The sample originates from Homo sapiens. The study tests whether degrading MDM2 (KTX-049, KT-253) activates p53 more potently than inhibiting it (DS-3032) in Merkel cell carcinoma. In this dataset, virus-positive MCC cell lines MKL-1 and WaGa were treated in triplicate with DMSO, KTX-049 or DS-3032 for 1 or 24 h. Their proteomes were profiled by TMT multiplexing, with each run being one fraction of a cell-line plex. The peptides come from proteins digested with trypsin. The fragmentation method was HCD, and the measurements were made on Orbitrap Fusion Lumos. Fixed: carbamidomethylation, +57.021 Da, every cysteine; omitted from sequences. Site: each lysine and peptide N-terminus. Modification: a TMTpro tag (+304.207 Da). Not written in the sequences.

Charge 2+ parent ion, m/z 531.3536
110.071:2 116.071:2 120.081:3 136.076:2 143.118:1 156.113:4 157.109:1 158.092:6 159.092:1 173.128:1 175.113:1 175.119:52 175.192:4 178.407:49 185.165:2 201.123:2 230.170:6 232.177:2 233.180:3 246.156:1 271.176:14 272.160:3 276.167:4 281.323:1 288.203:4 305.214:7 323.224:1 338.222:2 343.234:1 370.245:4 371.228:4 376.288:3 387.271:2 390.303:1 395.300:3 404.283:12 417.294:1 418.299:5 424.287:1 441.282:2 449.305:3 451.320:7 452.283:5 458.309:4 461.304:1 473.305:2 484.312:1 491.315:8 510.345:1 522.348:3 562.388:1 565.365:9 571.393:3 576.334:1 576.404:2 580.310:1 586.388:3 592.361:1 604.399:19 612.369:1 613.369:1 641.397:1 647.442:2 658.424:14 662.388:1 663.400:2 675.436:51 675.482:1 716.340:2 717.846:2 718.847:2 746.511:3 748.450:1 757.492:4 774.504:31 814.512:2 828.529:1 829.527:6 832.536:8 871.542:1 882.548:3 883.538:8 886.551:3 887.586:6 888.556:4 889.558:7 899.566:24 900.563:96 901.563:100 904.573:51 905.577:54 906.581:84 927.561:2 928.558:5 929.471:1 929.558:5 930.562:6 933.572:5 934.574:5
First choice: VSIAVLR, 0.99
Modified residues: only the fixed ones; Calculated monoisotopic mass: 1060.6929 Da; Intensity explained: 30%; Bonds covered: 6 of 6; From protein: Dual specificity mitogen-activated protein kinase kinase 2 (MAP2K2, P36507); Residues: 173-179
Identified fragments:
y1-H2O: 157.109
y1-NH3: 158.092
y1: 175.119
y2-NH3: 271.176
internal SIA: 272.160
y2: 288.203
whole tag: 305.214
y3-NH3: 370.245
internal SIAV: 371.228
a1: 376.288
y3: 387.271
b1: 404.283
y4-NH3: 441.282
y4: 458.309
b2-H2O: 473.305
b2: 491.315
precursor-H2O 2+: 522.348
y5: 571.393
a3: 576.404
b3-H2O: 586.388
b3: 604.399
y6-NH3: 641.397
a4: 647.442
y6: 658.424
b4: 675.436
a5: 746.511
b5: 774.504
b6: 887.586